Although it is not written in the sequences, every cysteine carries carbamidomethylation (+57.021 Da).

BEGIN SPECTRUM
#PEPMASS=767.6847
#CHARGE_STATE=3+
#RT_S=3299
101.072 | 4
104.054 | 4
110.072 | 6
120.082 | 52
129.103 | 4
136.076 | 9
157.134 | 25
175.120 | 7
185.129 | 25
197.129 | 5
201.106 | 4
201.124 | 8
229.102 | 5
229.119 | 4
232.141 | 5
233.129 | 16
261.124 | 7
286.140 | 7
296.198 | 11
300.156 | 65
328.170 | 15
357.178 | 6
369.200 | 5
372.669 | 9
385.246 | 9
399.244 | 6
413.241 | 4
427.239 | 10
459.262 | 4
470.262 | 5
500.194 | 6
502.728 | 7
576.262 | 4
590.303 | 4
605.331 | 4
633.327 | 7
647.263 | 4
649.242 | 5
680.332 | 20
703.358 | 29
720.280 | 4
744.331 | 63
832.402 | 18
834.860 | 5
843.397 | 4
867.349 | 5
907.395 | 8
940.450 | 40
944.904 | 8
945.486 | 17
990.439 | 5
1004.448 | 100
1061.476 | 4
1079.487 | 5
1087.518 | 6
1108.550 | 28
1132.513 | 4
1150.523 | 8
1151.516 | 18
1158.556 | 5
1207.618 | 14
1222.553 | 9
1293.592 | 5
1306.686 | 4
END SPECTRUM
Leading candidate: LADLGYGCGTAAFPYPMM[Oxidation]HGR (confidence 0.50) / LADLGYGCGTAAFPYPM[Oxidation]MHGR (confidence 0.45)
These differ only in where the modification sits.
What each peak is (top candidate):
mz,ion
175.120,y1
232.141,y2
369.200,y3
744.331,y6
372.669,y6++
1004.448,y8
502.728,y8++
1151.516,y9
576.262,y9++
1222.553,y10
1293.592,y11
834.860,y15++
944.904,y17++
185.129,b2
300.156,b3
413.241,b4
470.262,b5
633.327,b6
907.395,b9
1079.487,b11
1150.523,b12
680.332,y6-CH4SO
843.397,y7-CH4SO
940.450,y8-CH4SO
1087.518,y9-CH4SO
1158.556,y10-CH4SO
990.439,b10-H2O
1061.476,b11-H2O
1132.513,b12-H2O
157.134,a2
385.246,a4
605.331,a6
201.124,int(DL-CO)
229.119,int(DL)
233.129,int(PY-CO)
261.124,int(PY)
286.140,int(DLG)
357.178,int(ADLG)
104.054,imm(M)
110.072,imm(H)
120.082,imm(F)
136.076,imm(Y)
Further peaks fit a co-eluting peptide: MPVVYLEPCAVTR (2+, m/z 767.90): b2 229.102, b3 328.170, b4 427.239, b5 590.303, y6 703.358, y7 832.402, y8 945.486, y9 1108.550, y10 1207.618, y11 1306.686

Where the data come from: The sample derives from Homo sapiens. Conditions of this sample: strain: U2OS; material: cells; method: Q Exactive HF; fraction: F2. Proteolysis was carried out with trypsin. The technique used to fragment the peptides was HCD.